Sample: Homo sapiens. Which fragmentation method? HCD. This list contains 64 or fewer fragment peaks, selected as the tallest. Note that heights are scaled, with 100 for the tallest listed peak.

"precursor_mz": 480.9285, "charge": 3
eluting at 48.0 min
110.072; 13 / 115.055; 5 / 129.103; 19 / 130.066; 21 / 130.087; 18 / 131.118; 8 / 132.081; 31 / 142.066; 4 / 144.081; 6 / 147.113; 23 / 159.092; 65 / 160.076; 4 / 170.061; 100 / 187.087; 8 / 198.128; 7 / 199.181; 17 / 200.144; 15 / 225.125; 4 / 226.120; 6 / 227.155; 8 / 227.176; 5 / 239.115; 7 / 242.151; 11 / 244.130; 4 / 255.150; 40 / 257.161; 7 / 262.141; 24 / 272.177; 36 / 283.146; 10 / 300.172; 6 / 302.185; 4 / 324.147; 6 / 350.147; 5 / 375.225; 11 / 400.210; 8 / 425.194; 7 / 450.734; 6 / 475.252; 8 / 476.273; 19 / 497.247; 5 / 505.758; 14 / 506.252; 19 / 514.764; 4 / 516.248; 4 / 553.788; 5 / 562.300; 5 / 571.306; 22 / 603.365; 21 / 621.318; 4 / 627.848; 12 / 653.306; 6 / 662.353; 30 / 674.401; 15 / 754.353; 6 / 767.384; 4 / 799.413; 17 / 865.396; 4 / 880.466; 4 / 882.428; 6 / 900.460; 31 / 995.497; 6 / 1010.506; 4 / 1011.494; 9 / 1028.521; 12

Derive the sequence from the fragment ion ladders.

The precursor m/z of 480.9285 at charge 3+ translates to a neutral mass of 1439.764 Da.

Series: y; read from: C-terminus; start: water plus a proton (19.018):
y1 147.113: +128.095 = K
y2 262.141: +115.028 = D
y3 375.225: +113.084 = L/I
y4 476.273: +101.048 = T
y5 662.353: +186.080 = W
y6 799.413: +137.060 = H
y7 900.460: +101.047 = T
y8 1028.521: +128.061 = Q
The whole peptide (MH+) lies 412.25 above the last y ion, matching a gap, left open

These singly charged ions give only part of the sequence: (412.25 Da)QTHWTLDK. L = Leu or Ile.

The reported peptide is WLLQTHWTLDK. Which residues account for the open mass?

412.25: WLL, 412.247 by calculation
The peptide's calculated mass is 1439.756 Da.

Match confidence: almost certain, 99%
Marked peaks: 147.113: y1 | 262.141: y2 | 375.225: y3 | 476.273: y4 | 662.353: y5 | 799.413: y6 | 400.210: y6^2 | 900.460: y7 | 450.734: y7^2 | 1028.521: y8 | 514.764: y8^2 | 571.306: y9^2 | 627.848: y10^2 | 300.172: b2 | 129.103: y1-H2O | 130.087: y1-NH3 | 244.130: y2-H2O | 1010.506: y8-H2O | 1011.494: y8-NH3 | 505.758: y8-H2O^2 | 506.252: y8-NH3^2 | 562.300: y9-H2O^2 | 272.177: a2 | 475.252: precursor-NH3^3 | 199.181: int. LL-CO | 227.176: int. LL | 239.115: int. TH | 242.151: int. LQ | 324.147: int. HW | 425.194: int. THW | 516.248: int. WTLD | 110.072: imm. H | 159.092: imm. W